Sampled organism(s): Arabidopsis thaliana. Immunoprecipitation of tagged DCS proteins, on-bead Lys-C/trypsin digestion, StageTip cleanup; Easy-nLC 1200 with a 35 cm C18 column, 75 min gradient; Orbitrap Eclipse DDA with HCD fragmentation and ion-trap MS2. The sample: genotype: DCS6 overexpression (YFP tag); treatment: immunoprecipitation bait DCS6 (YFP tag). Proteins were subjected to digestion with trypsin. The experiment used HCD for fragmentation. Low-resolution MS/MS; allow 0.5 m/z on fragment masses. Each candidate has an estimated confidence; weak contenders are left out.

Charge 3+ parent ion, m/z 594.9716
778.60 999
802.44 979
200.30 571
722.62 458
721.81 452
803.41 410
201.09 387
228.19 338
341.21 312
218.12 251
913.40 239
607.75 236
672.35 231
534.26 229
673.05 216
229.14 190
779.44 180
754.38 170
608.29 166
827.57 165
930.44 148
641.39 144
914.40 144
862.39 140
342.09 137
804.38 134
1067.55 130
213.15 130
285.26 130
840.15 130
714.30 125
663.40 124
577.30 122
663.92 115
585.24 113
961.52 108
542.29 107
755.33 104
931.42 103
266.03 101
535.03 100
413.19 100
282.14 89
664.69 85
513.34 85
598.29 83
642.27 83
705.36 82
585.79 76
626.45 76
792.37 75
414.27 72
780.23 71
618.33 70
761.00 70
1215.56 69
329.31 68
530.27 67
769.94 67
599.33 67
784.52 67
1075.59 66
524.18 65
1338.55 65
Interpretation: NLLVEFHQPQTEEAK
Estimated probability: 99%
Modified residues: none
Theoretical neutral mass: 1781.8948 Da
Precursor error: -1.0 ppm
Peptide ends: one end was not made by the enzyme
Stretches of unproven order: N1-L2, T11-E13, A14-K15
Fragment matches:
778.60 999 [y13(2+)]
802.44 979 [y7]
200.30 571 [unknown]
722.62 458 [unknown]
721.81 452 [y12(2+)]
803.41 410 [y7 13C]
201.09 387 [unknown]
228.19 338 [b2]
341.21 312 [b3]
218.12 251 [y2]
913.40 239 [y8-17]
607.75 236 [y10(2+)]
672.35 231 [y11(2+)]
534.26 229 [y9(2+)]
673.05 216 [unknown]
229.14 190 [unknown]
779.44 180 [unknown]
754.38 170 [unknown]
608.29 166 [unknown]
827.57 165 [unknown]
930.44 148 [y8]
641.39 144 [unknown]
914.40 144 [y8-17 13C]
862.39 140 [unknown]
342.09 137 [unknown]
804.38 134 [unknown]
1067.55 130 [y9]
213.15 130 [unknown]
285.26 130 [unknown]
840.15 130 [unknown]
714.30 125 [unknown]
663.40 124 [y11-18(2+)]
577.30 122 [y5]
663.92 115 [unknown]
585.24 113 [unknown]
961.52 108 [unknown]
542.29 107 [unknown]
755.33 104 [unknown]
931.42 103 [y8 13C]
266.03 101 [unknown]
535.03 100 [unknown]
413.19 100 [unknown]
282.14 89 [unknown]
664.69 85 [unknown]
513.34 85 [unknown]
598.29 83 [unknown]
642.27 83 [unknown]
705.36 82 [y6]
585.79 76 [unknown]
626.45 76 [unknown]
792.37 75 [unknown]
414.27 72 [unknown]
780.23 71 [unknown]
618.33 70 [unknown]
761.00 70 [unknown]
1215.56 69 [unknown]
329.31 68 [y3-18]
530.27 67 [unknown]
769.94 67 [unknown]
599.33 67 [unknown]
784.52 67 [unknown]
1075.59 66 [unknown]
524.18 65 [unknown]
1338.55 65 [unknown]